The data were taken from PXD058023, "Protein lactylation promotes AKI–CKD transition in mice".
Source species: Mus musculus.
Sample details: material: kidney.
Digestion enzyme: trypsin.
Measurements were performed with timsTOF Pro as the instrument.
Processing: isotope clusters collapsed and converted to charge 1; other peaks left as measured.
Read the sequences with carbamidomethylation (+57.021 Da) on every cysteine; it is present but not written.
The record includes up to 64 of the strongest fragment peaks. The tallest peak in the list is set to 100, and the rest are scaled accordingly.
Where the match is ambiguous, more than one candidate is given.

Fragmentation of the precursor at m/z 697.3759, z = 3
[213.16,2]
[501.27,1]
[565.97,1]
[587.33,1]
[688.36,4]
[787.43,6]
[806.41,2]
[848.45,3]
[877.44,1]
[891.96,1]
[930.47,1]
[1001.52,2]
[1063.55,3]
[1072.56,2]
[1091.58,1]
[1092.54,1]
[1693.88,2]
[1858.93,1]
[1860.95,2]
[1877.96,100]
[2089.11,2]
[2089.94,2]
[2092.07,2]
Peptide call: VIPSPFK(hib)YADVVTTTTHK [possible, 40%]
Neutral mass: 2089.106 Da
Ion assignments: b2 at 213.16; y9^2 at 501.27; y6 at 688.36; y7 at 787.43; int. PSPFK(hib)Y at 806.41; y16-H2O^2 at 930.47; y9 at 1001.52; y10 at 1072.56; y14 at 1693.88; y16-NH3 at 1860.95; y16 at 1877.96